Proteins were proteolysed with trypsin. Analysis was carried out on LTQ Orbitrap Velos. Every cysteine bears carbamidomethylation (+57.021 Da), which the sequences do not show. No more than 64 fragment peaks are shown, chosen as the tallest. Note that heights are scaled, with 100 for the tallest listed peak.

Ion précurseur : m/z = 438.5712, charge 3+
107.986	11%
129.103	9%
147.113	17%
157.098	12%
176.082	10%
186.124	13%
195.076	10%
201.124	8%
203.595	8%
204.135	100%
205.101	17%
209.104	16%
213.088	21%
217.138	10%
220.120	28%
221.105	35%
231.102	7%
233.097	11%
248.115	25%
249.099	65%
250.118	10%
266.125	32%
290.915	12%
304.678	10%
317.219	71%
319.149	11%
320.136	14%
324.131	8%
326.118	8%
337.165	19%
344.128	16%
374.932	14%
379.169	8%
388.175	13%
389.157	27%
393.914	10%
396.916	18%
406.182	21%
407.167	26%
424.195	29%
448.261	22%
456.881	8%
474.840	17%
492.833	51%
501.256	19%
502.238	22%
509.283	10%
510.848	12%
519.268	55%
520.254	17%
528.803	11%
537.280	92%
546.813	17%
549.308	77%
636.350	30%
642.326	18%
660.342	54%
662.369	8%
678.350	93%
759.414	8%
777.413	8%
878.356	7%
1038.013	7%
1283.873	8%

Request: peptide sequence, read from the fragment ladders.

The precursor is at m/z 438.5712, its charge is 3+, and its neutral mass is 1312.692 Da.

y series, reading in from the C-terminus, initial value water plus a proton (19.018):
y1 147.113: +128.095 = K
y2 204.135: +57.022 = G
y3 317.219: +113.084 = L/I
y4 448.261: +131.042 = M
y5 549.308: +101.047 = T
y6 678.350: +129.042 = E
y7 777.413: +99.063 = V
MH+ exceeds the last y ion by 536.29, corresponding to a stretch of undetermined residues

Starting from a proton (1.007), the b series reads from the N-terminus:
b2 266.125: +265.118 = maybe H + Q; order not shown
b3 337.165: +71.040 = A
b4 424.195: +87.030 = S
b5 537.280: +113.085 = L/I
b6 636.350: +99.070 = V

What the steps support is (265.118 Da)ASLVETMLGK; they leave the rest open. L stands for leucine or isoleucine, which have the same mass.

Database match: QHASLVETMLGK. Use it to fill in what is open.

Gap 265.118 -> QH (265.117)
The whole peptide comes to 1312.681 Da, against 1312.692 measured.

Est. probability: 99%
Peak annotations: 129.103 y_1-H2O, 147.113 y_1, 186.124 y_2-H2O, 201.124 int. SL, 203.595 b_4-H2O²⁺, 204.135 y_2, 205.101 int. TM-CO, 209.104 int. HA, 233.097 int. TM, 248.115 b_2-H2O, 249.099 b_2-NH3, 266.125 b_2, 317.219 y_3, 319.149 b_3-H2O, 320.136 b_3-NH3, 337.165 b_3, 406.182 b_4-H2O, 407.167 b_4-NH3, 424.195 b_4, 448.261 y_4, 509.283 a_5, 519.268 b_5-H2O, 520.254 b_5-NH3, 537.280 b_5, 549.308 y_5, 636.350 b_6, 660.342 y_6-H2O, 678.350 y_6, 759.414 y_7-H2O, 777.413 y_7